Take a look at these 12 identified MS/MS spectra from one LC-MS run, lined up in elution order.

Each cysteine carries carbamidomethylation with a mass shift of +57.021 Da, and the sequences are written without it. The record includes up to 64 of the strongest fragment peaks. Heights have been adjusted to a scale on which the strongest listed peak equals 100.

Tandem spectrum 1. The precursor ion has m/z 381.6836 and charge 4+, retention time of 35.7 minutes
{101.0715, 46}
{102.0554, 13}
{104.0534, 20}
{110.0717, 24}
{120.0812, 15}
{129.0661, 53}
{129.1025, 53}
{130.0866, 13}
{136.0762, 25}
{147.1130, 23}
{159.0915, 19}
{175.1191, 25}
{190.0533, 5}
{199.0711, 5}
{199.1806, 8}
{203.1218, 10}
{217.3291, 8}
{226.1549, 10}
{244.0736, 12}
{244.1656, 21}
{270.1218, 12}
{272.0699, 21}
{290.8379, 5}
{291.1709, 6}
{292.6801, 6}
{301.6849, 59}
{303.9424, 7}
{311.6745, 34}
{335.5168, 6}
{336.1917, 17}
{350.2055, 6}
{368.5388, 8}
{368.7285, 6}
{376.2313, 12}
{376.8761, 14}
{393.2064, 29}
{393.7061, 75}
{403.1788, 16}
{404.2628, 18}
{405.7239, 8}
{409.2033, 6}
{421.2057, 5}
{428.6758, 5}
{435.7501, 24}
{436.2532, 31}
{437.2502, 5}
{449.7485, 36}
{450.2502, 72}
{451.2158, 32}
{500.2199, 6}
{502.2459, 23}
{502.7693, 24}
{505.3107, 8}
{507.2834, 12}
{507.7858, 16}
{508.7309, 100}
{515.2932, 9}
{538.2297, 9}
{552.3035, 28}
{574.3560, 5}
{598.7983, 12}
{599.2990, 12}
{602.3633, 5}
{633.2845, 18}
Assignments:
* 175.1191 = y_1 +R
* 404.2628 = y_3 +TK
* 505.3107 = y_4 +T
* 602.3633 = y_5 +P
* 301.6849 = y_5++
* 437.2502 = y_7++ +RD
* 502.7693 = y_8++ +M
* 335.5168 = y_8+++
* 552.3035 = y_9++ +V
* 368.5388 = y_9+++
* 292.6801 = y_5-H2O++
* 272.0699 = b_2-H2O
* 102.0554 = a_1
* 104.0534 = immonium M
Matches:
1. ECMVMRDPTTKR [99%]

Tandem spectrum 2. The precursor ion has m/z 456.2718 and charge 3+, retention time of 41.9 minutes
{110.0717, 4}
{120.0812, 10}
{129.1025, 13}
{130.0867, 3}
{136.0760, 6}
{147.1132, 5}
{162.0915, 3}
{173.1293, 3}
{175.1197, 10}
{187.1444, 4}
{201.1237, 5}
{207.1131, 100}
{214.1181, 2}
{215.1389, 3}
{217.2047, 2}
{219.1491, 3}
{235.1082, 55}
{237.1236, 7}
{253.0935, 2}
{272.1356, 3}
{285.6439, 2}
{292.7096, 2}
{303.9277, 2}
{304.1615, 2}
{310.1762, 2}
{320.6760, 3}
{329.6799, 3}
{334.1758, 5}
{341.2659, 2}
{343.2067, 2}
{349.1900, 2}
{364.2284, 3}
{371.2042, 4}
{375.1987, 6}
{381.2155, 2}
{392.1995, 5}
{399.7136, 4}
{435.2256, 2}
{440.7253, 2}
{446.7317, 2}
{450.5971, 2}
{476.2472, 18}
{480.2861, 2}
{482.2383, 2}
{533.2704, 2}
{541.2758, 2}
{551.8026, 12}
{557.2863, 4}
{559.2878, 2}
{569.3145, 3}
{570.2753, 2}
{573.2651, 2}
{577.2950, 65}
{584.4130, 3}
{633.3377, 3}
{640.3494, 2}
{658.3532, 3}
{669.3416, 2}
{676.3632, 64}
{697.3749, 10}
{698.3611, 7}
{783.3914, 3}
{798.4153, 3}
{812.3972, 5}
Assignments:
* 147.1132 = y_1 +K
* 584.4130 = y_5
* 292.7096 = y_5++
* 570.2753 = b_4
* 285.6439 = b_4++
* 669.3416 = b_5 +V
* 783.3914 = b_6 +N
* 392.1995 = b_6++
* 440.7253 = b_7++ +P
* 129.1025 = y_1-H2O
* 130.0867 = y_1-NH3
* 450.5971 = precursor-NH3+++
* 110.0717 = immonium H
* 120.0812 = immonium F
Matches:
1. HRFEVNPVLKK [90%]

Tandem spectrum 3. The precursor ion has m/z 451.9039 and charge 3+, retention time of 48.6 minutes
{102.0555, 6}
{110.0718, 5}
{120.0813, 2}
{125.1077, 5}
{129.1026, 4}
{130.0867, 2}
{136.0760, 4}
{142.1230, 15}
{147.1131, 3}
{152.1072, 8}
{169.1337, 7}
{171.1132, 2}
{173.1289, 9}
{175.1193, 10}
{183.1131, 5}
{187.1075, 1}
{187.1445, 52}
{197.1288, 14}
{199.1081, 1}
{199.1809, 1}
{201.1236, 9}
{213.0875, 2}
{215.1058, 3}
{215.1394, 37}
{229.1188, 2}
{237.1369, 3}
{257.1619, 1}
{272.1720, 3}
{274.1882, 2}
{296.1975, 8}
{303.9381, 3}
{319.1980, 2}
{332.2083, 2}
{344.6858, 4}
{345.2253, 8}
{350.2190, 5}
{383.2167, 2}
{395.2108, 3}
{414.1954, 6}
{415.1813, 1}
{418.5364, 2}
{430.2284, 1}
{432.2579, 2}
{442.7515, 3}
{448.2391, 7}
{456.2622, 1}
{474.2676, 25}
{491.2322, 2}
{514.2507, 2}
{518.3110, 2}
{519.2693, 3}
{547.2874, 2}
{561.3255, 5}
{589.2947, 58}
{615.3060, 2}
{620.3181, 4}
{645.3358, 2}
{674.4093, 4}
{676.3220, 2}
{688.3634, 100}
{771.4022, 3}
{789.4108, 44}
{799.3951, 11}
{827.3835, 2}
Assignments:
* 175.1193 = y_1 +R
* 448.2391 = y_3 +CL
* 519.2693 = y_4 +A
* 620.3181 = y_5 +T
* 237.1369 = b_2 +HV
* 350.2190 = b_3 +L
* 518.3110 = b_5 +PA
* 332.2083 = b_3-H2O
* 102.0555 = immonium E
* 110.0718 = immonium H
Matches:
1. HVLPASETACLR [90%]

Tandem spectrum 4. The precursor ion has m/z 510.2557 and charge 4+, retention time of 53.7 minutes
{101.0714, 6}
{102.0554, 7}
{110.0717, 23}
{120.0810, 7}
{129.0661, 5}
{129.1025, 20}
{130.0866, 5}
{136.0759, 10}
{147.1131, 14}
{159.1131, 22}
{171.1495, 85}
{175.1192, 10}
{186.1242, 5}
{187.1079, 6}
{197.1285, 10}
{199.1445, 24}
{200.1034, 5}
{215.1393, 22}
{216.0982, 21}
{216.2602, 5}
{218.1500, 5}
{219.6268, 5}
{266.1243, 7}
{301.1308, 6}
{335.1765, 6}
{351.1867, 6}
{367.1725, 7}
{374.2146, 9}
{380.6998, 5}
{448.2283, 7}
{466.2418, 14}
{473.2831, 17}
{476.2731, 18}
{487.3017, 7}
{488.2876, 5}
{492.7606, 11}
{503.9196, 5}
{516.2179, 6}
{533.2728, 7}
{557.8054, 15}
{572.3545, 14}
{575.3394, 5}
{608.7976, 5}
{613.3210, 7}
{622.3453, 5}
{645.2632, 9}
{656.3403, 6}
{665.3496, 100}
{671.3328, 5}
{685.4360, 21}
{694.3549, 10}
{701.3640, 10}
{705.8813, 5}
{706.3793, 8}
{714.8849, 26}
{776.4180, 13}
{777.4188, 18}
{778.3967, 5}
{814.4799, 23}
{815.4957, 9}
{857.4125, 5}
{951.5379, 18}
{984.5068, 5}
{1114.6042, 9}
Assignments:
* 147.1131 = y_1 +K
* 218.1500 = y_2 +A
* 533.2728 = y_4 +EW
* 701.3640 = y_6 +PA
* 351.1867 = y_6++
* 266.1243 = b_2 +HQ
* 367.1725 = b_3 +T
* 466.2418 = b_4 +V
* 694.3549 = b_6 +LD
* 129.1025 = y_1-H2O
* 130.0866 = y_1-NH3
* 448.2283 = b_4-H2O
* 101.0714 = immonium Q
* 102.0554 = immonium E
* 110.0717 = immonium H
Matches:
1. HQTVLDNTEGKNPAEWAK [90%]
Apparently also in the isolation window: VVSQYHELVVQAR [z=3] - y_1 175.1192, b_2 199.1445, y_3 374.2146, y_4 473.2831, y_5 572.3545, y_6 685.4360, y_7 814.4799, y_8 951.5379, y_9 1114.6042

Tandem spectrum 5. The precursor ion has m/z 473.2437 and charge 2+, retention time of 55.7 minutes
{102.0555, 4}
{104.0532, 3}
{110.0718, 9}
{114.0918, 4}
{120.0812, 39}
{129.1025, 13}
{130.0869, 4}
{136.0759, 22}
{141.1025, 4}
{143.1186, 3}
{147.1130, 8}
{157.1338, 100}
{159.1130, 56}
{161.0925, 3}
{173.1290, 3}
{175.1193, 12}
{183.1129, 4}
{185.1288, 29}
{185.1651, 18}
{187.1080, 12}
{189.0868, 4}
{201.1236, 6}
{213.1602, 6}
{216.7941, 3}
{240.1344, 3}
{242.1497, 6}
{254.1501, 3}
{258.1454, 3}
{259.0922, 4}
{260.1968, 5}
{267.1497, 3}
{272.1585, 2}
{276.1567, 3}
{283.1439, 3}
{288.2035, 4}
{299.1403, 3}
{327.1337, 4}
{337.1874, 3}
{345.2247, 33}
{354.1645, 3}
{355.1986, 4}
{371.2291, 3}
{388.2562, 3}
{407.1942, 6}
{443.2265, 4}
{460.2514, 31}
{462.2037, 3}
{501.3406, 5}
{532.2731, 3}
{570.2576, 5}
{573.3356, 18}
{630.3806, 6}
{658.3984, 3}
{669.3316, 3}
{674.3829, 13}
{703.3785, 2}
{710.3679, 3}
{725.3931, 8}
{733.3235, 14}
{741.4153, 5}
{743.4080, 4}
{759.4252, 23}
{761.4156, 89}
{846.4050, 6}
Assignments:
* 147.1130 = y_1 +K
* 276.1567 = y_2 +E
* 407.1942 = y_3 +M
* 570.2576 = y_4 +Y
* 733.3235 = y_5 +Y
* 846.4050 = y_6 +L
* 213.1602 = b_2 +VL
* 129.1025 = y_1-H2O
* 130.0869 = y_1-NH3
* 258.1454 = y_2-H2O
* 185.1651 = a_2
* 102.0555 = immonium E
* 104.0532 = immonium M
* 136.0759 = immonium Y
Matches:
1. VLYYMEK [90%]

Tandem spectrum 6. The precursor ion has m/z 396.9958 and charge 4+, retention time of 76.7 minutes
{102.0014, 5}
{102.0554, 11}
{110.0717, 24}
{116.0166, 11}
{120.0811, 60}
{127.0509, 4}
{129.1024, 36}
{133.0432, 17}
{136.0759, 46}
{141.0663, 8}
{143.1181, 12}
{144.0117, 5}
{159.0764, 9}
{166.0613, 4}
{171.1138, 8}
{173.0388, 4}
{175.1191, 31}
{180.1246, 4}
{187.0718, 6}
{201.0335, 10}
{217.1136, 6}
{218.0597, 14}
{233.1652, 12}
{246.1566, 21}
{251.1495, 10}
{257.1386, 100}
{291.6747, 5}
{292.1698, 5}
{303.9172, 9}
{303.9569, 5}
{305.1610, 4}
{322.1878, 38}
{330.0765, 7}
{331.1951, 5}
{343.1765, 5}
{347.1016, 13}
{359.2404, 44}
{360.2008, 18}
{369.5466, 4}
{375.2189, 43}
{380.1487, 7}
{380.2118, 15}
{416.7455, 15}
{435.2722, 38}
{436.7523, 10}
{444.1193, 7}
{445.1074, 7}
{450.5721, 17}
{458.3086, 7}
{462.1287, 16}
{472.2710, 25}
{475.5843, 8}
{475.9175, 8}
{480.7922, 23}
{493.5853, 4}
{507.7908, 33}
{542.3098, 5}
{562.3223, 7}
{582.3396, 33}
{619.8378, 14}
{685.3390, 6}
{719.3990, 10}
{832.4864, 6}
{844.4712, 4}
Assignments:
* 175.1191 = y_1 +R
* 246.1566 = y_2 +A
* 359.2404 = y_3 +L
* 180.1246 = y_3++
* 458.3086 = y_4 +V
* 171.1138 = b_2 +GL
* 380.2118 = b_7++
* 436.7523 = b_8++ +L
* 472.2710 = b_9++ +A
* 507.7908 = b_10++ +A
* 143.1181 = a_2
* 102.0554 = immonium E
* 110.0717 = immonium H
Matches:
1. GLEKPPHLAALVLAR [99%]
Apparently also in the isolation window: CGEDYKLHFIFR [z=4] - b_2 218.0597, y_2 322.1878, b_3 347.1016, y_3 435.2722, b_4 462.1287, y_4 582.3396, y_5 719.3990, y_6 832.4864

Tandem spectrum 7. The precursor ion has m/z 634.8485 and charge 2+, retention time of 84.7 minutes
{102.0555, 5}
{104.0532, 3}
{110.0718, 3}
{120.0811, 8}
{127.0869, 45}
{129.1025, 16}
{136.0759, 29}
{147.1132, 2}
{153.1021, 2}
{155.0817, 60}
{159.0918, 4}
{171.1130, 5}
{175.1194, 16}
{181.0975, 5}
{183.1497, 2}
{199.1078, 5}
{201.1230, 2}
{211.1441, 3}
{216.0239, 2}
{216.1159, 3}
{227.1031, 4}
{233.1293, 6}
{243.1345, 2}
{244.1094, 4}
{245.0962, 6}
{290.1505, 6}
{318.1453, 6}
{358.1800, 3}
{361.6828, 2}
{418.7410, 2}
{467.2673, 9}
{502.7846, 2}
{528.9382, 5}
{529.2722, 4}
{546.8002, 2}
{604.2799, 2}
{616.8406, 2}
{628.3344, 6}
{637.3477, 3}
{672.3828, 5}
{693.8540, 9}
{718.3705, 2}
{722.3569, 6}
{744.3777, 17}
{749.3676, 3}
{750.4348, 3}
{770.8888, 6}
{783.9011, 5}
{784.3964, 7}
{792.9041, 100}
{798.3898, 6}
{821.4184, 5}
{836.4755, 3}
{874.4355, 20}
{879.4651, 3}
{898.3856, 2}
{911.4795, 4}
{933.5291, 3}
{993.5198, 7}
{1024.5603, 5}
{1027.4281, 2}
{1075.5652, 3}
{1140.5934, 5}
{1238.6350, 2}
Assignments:
* 175.1194 = y_1 +R
* 637.3477 = y_5
* 750.4348 = y_6 +L
* 879.4651 = y_7 +E
* 993.5198 = y_8 +N
* 1140.5934 = y_9 +F
* 102.0555 = immonium E
* 104.0532 = immonium M
* 120.0811 = immonium F
Matches:
1. KFNELMIAFR [90%]

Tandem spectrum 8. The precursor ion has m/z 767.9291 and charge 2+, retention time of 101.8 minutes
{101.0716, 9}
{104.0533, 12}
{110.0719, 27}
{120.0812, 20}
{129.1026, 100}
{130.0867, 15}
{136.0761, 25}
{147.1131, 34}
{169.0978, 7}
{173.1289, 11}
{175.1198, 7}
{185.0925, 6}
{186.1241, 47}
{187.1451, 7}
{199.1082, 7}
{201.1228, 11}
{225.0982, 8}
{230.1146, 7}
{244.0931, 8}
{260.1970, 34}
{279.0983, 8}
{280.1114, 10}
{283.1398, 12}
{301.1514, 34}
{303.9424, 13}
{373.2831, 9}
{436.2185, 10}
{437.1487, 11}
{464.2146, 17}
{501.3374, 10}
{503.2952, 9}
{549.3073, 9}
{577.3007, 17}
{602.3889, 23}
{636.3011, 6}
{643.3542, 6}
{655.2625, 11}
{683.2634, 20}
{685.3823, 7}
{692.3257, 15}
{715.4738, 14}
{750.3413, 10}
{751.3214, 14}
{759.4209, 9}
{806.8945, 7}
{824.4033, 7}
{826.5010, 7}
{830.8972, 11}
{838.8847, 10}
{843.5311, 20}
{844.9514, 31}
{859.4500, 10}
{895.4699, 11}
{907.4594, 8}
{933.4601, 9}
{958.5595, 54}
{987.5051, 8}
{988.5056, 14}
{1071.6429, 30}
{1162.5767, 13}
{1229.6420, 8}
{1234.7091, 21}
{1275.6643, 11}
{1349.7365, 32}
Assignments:
* 147.1131 = y_1 +K
* 260.1970 = y_2 +L
* 373.2831 = y_3 +I
* 501.3374 = y_4 +Q
* 602.3889 = y_5 +T
* 715.4738 = y_6 +L
* 843.5311 = y_7 +Q
* 958.5595 = y_8 +D
* 1071.6429 = y_9 +L
* 1234.7091 = y_10 +Y
* 1349.7365 = y_11 +D
* 186.1241 = b_2 +GK
* 301.1514 = b_3 +D
* 464.2146 = b_4 +Y
* 577.3007 = b_5 +L
* 692.3257 = b_6 +D
* 1162.5767 = b_10
* 1275.6643 = b_11 +I
* 129.1026 = y_1-H2O
* 130.0867 = y_1-NH3
* 826.5010 = y_7-NH3
* 169.0978 = b_2-NH3
* 283.1398 = b_3-H2O
* 436.2185 = a_4
* 549.3073 = a_5
* 759.4209 = precursor-NH3++
* 230.1146 = internal-TQ
* 244.0931 = internal-DQ
* 279.0983 = internal-DY
* 101.0716 = immonium Q
* 136.0761 = immonium Y
Matches:
1. GKDYLDQLTQILK [99%]

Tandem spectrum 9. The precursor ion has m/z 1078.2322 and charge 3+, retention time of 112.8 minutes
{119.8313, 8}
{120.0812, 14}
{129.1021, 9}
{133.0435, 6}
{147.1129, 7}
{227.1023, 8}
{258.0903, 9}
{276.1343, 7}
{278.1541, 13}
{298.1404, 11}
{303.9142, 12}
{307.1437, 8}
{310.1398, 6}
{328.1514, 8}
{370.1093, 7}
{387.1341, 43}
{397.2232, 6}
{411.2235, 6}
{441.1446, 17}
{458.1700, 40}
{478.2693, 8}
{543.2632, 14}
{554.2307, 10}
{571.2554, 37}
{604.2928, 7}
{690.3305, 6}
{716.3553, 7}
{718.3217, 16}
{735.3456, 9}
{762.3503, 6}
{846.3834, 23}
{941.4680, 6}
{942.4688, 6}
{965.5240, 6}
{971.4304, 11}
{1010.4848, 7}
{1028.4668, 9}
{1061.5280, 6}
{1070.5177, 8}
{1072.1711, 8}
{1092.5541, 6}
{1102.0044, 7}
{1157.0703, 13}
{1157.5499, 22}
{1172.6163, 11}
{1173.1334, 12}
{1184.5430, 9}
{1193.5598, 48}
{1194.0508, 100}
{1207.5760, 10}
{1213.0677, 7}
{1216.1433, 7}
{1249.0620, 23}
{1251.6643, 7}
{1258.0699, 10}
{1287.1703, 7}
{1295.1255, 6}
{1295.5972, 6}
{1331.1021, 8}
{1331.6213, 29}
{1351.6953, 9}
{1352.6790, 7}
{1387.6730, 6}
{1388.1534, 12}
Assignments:
* 147.1129 = y_1 +K
* 307.1437 = y_2 +C
* 1172.6163 = y_20++
* 1216.1433 = y_21++ +S
* 1251.6643 = y_22++ +A
* 1287.1703 = y_23++ +A
* 1351.6953 = y_24++ +E
* 129.1021 = y_1-H2O
* 735.3456 = y_6-NH3
* 120.0812 = immonium F
* 133.0435 = immonium C(cam)
Matches:
1. TTSQLEAASPLAKPLPMEQFQVIQGFICK [90%]

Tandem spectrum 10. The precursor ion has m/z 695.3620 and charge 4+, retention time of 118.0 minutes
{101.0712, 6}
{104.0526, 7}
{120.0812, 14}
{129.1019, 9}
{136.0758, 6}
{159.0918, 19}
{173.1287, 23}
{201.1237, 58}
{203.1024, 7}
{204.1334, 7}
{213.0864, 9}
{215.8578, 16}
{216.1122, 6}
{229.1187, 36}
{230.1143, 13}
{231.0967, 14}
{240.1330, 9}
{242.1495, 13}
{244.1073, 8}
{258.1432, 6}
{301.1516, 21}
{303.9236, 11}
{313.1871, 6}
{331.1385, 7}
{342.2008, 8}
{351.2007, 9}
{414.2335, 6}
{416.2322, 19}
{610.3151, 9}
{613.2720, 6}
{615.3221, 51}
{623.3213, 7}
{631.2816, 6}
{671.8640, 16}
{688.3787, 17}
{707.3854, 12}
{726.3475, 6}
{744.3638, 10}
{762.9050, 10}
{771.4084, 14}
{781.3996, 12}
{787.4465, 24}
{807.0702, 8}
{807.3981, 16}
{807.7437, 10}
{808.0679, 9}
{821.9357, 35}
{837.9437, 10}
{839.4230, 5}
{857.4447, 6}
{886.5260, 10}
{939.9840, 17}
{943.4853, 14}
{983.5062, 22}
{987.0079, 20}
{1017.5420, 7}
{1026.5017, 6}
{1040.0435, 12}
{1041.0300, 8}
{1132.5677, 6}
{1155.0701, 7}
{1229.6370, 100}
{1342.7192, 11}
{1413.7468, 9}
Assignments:
* 610.3151 = y_11++
* 781.3996 = y_14++ +DVQ
* 837.9437 = y_15++ +L
* 939.9840 = y_17++ +GF
* 983.5062 = y_18++ +S
* 1040.0435 = y_19++ +L
* 1155.0701 = y_21++ +TE
* 229.1187 = b_2 +DL
* 342.2008 = b_3 +L
* 129.1019 = y_1-H2O
* 351.2007 = y_6-H2O++
* 1413.7468 = b_13-H2O
* 201.1237 = a_2
* 414.2335 = internal-AVDK
* 101.0712 = immonium Q
* 104.0526 = immonium M
* 120.0812 = immonium F
Matches:
1. DLLQTELSGFLDVQKDADAVDKVMK [90%]
Apparently also in the isolation window: ISGWTQALPDMVVSHLFGK [z=3] - y_2 204.1334, b_3 258.1432, y_6 688.3787, b_7 744.3638, y_7 787.4465, y_11 1229.6370, y_12 1342.7192

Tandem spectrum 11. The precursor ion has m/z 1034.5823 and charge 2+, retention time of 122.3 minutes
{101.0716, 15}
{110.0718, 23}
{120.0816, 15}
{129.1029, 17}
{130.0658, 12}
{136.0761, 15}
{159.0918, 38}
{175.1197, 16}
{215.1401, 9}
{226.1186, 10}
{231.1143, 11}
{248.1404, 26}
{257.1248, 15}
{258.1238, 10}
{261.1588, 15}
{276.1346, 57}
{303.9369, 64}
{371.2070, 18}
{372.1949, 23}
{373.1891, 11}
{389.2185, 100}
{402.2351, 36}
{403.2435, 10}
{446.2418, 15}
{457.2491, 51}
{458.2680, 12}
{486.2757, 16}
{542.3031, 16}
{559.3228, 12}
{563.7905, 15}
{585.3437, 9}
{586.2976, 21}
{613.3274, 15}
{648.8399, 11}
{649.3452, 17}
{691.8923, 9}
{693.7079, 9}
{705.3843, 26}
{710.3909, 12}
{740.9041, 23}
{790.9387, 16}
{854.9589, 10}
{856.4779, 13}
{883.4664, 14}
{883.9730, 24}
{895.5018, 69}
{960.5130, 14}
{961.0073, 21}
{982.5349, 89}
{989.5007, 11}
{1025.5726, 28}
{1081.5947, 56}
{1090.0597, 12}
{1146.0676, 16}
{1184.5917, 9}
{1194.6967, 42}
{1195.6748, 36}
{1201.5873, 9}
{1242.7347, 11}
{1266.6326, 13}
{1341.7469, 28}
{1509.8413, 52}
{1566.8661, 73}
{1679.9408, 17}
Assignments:
* 175.1197 = y_1 +R
* 457.2491 = y_4 +PNA
* 586.2976 = y_5 +E
* 895.5018 = y_8 +PVL
* 982.5349 = y_9 +S
* 1081.5947 = y_10 +V
* 1194.6967 = y_11 +L
* 1341.7469 = y_12 +F
* 1509.8413 = y_14 +PA
* 1566.8661 = y_15 +G
* 1679.9408 = y_16 +L
* 276.1346 = b_2 +QF
* 389.2185 = b_3 +L
* 559.3228 = b_5 +LG
* 258.1238 = b_2-H2O
* 371.2070 = b_3-H2O
* 372.1949 = b_3-NH3
* 542.3031 = b_5-NH3
* 710.3909 = b_7-NH3
* 856.4779 = b_8-H2O
* 101.0716 = a_1
* 248.1404 = a_2
* 1025.5726 = precursor-H2O++
* 226.1186 = internal-GPA
* 261.1588 = internal-FL
* 373.1891 = internal-GPAF
* 120.0816 = immonium F
Matches:
1. QFLLGPAFLVSPVLEPNAR [99%]

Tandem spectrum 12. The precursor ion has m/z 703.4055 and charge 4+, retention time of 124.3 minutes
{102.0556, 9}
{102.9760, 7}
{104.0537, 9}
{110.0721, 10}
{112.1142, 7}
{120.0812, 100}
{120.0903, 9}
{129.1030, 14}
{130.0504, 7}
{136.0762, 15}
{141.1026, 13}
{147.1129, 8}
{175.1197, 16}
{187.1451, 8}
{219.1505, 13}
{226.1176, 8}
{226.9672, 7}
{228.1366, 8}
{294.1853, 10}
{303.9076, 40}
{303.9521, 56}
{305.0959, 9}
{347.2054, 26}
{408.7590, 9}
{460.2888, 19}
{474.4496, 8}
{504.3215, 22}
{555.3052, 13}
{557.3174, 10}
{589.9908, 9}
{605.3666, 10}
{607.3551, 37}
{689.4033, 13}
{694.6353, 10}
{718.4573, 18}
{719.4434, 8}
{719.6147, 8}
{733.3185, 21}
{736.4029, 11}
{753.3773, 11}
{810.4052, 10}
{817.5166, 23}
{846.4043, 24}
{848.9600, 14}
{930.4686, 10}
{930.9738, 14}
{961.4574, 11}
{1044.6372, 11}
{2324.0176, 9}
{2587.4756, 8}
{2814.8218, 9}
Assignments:
* 147.1129 = y_1 +K
* 294.1853 = y_2 +F
* 504.3215 = y_4 +PL
* 605.3666 = y_5 +T
* 718.4573 = y_6 +L
* 817.5166 = y_7 +V
* 1044.6372 = y_10 +GAV
* 408.7590 = b_7++
* 689.4033 = b_12++
* 129.1030 = y_1-H2O
* 228.1366 = internal-GAV
* 102.0556 = immonium E
* 110.0721 = immonium H
* 120.0812 = immonium F
Matches:
1. HKVLPQLLTAFEFGNAGAVVLTPLFK [90%]

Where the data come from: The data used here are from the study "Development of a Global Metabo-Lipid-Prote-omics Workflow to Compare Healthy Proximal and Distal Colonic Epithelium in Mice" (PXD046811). Sample origin: Mus musculus. Sample conditions: genotype: wild type; health: healthy. Proteolysis was carried out with trypsin. The fragmentation method was HCD, and the measurements were made on Q Exactive HF-X.